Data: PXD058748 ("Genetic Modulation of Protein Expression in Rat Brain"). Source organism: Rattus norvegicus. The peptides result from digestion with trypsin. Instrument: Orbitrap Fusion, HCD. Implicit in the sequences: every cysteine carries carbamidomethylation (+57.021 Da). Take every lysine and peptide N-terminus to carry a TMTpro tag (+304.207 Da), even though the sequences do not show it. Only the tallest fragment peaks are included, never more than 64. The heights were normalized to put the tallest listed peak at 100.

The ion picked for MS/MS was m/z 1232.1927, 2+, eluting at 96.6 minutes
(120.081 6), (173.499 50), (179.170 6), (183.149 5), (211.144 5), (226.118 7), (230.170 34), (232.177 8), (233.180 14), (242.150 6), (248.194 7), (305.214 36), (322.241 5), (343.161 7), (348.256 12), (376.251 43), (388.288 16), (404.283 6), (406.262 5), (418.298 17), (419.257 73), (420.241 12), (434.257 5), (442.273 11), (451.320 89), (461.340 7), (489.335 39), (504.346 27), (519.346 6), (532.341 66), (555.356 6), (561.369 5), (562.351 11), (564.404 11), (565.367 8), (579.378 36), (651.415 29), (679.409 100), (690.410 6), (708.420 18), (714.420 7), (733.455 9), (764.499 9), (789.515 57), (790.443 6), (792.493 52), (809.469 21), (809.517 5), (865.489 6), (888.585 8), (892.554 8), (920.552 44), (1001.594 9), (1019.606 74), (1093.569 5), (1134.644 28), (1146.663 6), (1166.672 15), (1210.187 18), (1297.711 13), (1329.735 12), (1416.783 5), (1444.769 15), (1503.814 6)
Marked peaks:
b3 679.409
y1 451.320
b1 419.257
b2 532.341
b4 792.493
b5 920.552
whole tag 305.214
y2 579.378
a3 651.415
b7 1134.644
a2 504.346
y4 809.469
y3 708.420
y7 1166.672
b9 1444.769
b8 1297.711
y8 1329.735
y2-NH3 562.351
a4 764.499
a5 892.554
int. QVD 343.161
int. IQ 242.150
Imm-F 120.081
y3-H2O 690.410
int. PL-CO 183.149
y2-H2O 561.369
int. PL 211.144
a9 1416.783
Possible peptides: {"NLFIQVDYFPLTEQK": "99%"}
Monoisotopic mass: 2462.3706 Da | Intensity explained: 58% | Backbone bonds with an ion: 12 of 14 | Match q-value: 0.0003 | Source protein: Contactin-associated protein 1 (Cntnap1, P97846) | Location: 1155-1169 | Taxon: Rattus norvegicus | Residues the ladder does not order: V6-D7, P10-L11